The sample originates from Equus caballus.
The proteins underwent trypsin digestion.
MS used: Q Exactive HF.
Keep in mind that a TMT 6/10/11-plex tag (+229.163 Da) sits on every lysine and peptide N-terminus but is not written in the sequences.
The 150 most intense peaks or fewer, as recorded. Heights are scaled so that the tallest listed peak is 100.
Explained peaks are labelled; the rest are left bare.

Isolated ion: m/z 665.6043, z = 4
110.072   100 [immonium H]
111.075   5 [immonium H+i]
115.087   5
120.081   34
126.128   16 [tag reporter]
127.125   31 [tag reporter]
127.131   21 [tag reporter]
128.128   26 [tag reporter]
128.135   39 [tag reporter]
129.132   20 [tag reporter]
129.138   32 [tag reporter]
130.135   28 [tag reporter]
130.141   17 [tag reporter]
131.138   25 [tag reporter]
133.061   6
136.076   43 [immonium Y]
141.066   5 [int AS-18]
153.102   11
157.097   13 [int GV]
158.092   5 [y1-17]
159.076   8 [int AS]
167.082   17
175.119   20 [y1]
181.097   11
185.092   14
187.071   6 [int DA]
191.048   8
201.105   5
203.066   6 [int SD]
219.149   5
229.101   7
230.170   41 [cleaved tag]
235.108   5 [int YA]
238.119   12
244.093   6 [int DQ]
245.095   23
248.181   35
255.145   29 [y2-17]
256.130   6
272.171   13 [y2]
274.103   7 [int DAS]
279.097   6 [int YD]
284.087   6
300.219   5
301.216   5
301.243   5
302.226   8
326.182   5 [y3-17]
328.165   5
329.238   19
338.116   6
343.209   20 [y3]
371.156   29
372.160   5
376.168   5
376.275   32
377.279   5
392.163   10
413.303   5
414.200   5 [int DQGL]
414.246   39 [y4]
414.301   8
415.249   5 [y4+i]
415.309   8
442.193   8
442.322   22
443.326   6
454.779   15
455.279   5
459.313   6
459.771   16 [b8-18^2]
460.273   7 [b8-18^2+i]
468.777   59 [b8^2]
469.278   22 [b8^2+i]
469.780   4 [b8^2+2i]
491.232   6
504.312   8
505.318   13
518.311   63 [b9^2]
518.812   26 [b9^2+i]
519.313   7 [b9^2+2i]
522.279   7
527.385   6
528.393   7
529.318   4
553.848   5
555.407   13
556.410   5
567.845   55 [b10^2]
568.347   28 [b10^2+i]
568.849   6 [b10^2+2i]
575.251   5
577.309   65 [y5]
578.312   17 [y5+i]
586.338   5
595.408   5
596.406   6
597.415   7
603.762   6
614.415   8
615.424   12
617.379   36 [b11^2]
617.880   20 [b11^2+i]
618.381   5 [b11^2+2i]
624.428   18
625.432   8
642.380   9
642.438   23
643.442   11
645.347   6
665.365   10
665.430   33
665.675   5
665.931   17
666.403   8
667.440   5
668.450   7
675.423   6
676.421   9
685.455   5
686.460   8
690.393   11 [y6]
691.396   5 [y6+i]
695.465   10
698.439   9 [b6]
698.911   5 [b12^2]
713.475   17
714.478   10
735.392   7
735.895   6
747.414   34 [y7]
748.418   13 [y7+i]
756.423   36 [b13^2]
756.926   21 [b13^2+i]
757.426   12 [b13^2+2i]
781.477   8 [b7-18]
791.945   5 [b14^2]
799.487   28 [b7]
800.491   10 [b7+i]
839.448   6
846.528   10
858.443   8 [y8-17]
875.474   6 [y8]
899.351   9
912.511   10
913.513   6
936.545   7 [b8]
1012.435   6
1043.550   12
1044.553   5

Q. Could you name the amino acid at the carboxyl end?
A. R (arginine).

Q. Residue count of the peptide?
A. Number of residues: 24.

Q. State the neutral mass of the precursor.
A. The calculation (m/z − 1.00728) × 4 returns 2658.388 Da.

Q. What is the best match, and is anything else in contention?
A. LGVGAATHVVVYDASDQGLYAAPR (high, 98%)

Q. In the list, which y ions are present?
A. y1, y2, y3, y4, y5, y6, y7 and y8.

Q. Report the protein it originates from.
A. Sulfurtransferase (MPST, A0A9L0RW88), residues 456 to 479.

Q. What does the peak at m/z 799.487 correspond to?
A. The signal at m/z 799.487 is annotated b7: the first 7 residues (LGVGAAT), charge 1+.